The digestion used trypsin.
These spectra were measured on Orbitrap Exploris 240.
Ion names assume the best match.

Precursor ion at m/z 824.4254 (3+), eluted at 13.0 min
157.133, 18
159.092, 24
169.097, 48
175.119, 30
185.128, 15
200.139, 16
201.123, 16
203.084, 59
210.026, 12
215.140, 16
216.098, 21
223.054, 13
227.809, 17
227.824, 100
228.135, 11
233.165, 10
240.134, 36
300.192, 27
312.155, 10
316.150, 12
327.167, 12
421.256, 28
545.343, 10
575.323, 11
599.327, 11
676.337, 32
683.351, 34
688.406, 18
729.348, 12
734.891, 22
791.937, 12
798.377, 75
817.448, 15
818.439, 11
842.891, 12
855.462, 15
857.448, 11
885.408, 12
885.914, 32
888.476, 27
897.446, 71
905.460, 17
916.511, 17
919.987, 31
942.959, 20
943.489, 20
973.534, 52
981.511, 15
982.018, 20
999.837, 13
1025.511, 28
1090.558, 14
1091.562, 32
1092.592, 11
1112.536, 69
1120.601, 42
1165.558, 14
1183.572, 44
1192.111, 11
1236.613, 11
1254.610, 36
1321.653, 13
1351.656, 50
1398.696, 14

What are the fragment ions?
798.38	y6
897.45	y7
1112.54	y9
973.53	b9
1351.66	y12
169.10	internal PA
1183.57	y10
1120.60	b10
1254.61	y11
240.13	internal PAA
683.35	y5
676.34	y12^2+
175.12	y1
421.26	y3
1025.51	y8
216.10	internal SQ
688.41	b6
916.51	b8
200.14	internal QV-CO
817.45	b7
1165.56	y10-H2O
327.17	internal PAAS
575.32	b5
1236.61	y11-H2O
228.14	internal QV

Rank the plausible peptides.
LGFKEIEVGFPAASQVDFDFVR (confidence 99%)

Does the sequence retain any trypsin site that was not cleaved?
The count is 1, after K4.

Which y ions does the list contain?
y1, y3, y5, y6, y7, y8, y9, y10, y11 and y12.

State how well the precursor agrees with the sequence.
Against the calculated m/z of 824.4250, the error is +0.4 ppm.

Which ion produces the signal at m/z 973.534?
m/z 973.534 represents b9, namely the first 9 residues (LGFKEIEVG), charge 1+.